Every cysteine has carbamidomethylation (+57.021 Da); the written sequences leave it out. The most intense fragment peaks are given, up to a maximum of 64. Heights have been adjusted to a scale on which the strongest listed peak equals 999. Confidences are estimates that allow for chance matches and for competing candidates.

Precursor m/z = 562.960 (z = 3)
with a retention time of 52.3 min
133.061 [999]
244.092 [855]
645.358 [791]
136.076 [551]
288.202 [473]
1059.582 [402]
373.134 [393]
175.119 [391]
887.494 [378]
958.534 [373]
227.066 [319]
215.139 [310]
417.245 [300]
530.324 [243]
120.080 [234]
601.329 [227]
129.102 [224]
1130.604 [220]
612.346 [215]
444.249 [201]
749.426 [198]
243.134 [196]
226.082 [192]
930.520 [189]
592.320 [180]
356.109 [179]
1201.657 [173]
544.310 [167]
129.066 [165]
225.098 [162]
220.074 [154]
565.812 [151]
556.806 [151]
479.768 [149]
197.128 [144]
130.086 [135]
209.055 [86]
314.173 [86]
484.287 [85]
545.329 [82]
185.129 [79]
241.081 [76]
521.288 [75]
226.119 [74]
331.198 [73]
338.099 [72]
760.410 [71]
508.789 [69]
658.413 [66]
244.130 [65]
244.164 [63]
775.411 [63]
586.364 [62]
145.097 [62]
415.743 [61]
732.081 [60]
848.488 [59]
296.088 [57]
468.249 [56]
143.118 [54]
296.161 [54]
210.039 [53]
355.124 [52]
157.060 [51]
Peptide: DQEIAATAK(+114.04)DLEIR
Reliability: almost certain
Mods: a diglycine remnant of ubiquitin on K9 | Share of listed intensity explained: 61% | Bond coverage: 12 of 13 | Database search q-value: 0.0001 | Source protein: TBC1 domain family member 31 (Tbc1d31, Q6NXY1) | Observed mass: 1685.858 Da
Interpreted peaks:
244.09 → b(2)+
645.36 → y(5)+
288.20 → y(2)+
1059.58 → y(8)+
373.13 → b(3)+
175.12 → y(1)+
887.49 → y(6)+
958.53 → y(7)+
227.07 → b(2)-NH3+
215.14 → int EI-CO
417.25 → y(3)+
530.32 → y(4)+
601.33 → y(10)++
1130.60 → y(9)+
444.25 → y(6)++
243.13 → int EI
226.08 → b(2)-H2O+
592.32 → y(10)-H2O++
356.11 → b(3)-NH3+
1201.66 → y(10)+
565.81 → y(9)++
556.81 → y(9)-H2O++
479.77 → y(7)++
314.17 → y(5)-H2O++
185.13 → int IA
521.29 → y(8)-H2O++
226.12 → int AAT-H2O
244.13 → int AAT
355.12 → b(3)-H2O+

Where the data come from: In terms of species, the sample is from Mus musculus. Sample conditions: material: macrophages; treatment: vehicle (PBS); extract: K-ε-GG ubiquitin remnant peptide enrichment. Peptides were generated by digestion with trypsin. Recorded with HCD fragmentation (instrument: Q Exactive).